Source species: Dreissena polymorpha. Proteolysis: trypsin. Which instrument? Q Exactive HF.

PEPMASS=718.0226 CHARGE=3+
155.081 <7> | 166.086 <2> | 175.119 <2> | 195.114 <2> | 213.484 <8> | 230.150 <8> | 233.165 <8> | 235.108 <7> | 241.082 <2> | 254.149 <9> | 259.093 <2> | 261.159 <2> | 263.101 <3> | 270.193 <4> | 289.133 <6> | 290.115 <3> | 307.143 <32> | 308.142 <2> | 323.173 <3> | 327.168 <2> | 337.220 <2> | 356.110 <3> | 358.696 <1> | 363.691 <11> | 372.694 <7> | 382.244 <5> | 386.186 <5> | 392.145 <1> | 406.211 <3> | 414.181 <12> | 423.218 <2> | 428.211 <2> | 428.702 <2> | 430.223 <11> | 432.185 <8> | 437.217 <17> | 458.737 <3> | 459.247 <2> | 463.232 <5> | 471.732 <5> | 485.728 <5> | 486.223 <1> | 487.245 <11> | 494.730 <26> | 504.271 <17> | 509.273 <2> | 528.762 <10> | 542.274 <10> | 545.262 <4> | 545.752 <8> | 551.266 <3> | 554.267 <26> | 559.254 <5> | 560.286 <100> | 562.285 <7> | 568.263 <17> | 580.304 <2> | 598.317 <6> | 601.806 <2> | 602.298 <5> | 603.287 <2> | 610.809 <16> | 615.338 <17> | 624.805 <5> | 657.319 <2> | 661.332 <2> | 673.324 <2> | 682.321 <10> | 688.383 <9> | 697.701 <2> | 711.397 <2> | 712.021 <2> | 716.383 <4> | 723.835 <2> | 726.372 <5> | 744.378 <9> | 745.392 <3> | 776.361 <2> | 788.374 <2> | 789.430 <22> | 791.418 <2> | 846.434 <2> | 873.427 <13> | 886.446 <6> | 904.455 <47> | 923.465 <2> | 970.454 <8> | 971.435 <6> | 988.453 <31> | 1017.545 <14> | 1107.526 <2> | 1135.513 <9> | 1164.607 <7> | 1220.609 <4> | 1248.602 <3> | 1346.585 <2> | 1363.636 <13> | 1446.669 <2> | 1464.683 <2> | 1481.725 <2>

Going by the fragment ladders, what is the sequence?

Precursor m/z 718.0226 at 3+ works out to 2151.046 Da neutral mass.

y series (read from the C-terminus; start 19.018, water plus a proton):
y2 307.143: +288.125 = tentatively C(+57.02) + K, order unknown
y3 406.211: +99.068 = V
y4 463.232: +57.021 = G
y5 560.286: +97.054 = P
y6 688.383: +128.097 = K
y7 789.430: +101.047 = T
y8 904.455: +115.025 = D
y9 1017.545: +113.090 = L/I
y10 1164.607: +147.062 = F
From the last y ion to the whole peptide (MH+): 987.45 = a gap (residues unknown)

The b ladder begins at 1.007 (a proton) and is read from the N-terminus:
b2 270.193: +269.186 = tentatively L/I + R, order unknown
b3 430.223: +160.030 = C(+57.02)
b4 487.245: +57.022 = G
b5 615.338: +128.093 = K
b6 744.378: +129.040 = E
b7 873.427: +129.049 = E
b8 988.453: +115.026 = D
b9 1135.513: +147.060 = F
b10 1248.602: +113.089 = L/I
b11 1363.636: +115.034 = D
b12 1464.683: +101.047 = T

From these steps alone: <269.186>C(cam)GKEEDFLDTKPGV<288.125>. L = Leu or Ile.

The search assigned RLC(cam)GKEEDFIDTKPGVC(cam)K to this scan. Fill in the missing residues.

269.186: RL, 269.185 by calculation
288.125: C(cam)K, 288.126 by calculation
Peptide mass: 2151.045 Da (calculated).

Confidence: secure, 99%
Ions assigned:
ion	m/z
PG internal	155.081
TK internal	230.150
FI-CO internal	233.165
DF-CO internal	235.108
EE-H2O internal	241.082
PGV internal	254.149
EE internal	259.093
FI internal	261.159
DF internal	263.101
b2	270.193
y2-H2O	289.133
y2-NH3	290.115
y2	307.143
b6-H2O²⁺	363.691
b6²⁺	372.694
KPGV internal	382.244
EDF internal	392.145
y3	406.211
PGVC(cam) internal	414.181
b7-H2O²⁺	428.211
b7-NH3²⁺	428.702
b3	430.223
b7²⁺	437.217
a4	459.247
y4	463.232
b8-H2O²⁺	485.728
b8-NH3²⁺	486.223
b4	487.245
b8²⁺	494.730
y9²⁺	509.273
b9-H2O²⁺	559.254
y5	560.286
b9²⁺	568.263
b5-NH3	598.317
b5	615.338
b10²⁺	624.805
b11-H2O²⁺	673.324
b11²⁺	682.321
y6	688.383
precursor-H2O³⁺	712.021
a6	716.383
b12-H2O²⁺	723.835
b6-H2O	726.372
b6	744.378
b13-NH3²⁺	788.374
y7	789.430
b7	873.427
y8-H2O	886.446
y8	904.455
b16²⁺	923.465
b8-H2O	970.454
b8-NH3	971.435
b8	988.453
y9	1017.545
a9	1107.526
b9	1135.513
y10	1164.607
a10	1220.609
b10	1248.602
b11	1363.636
b12-H2O	1446.669
b12	1464.683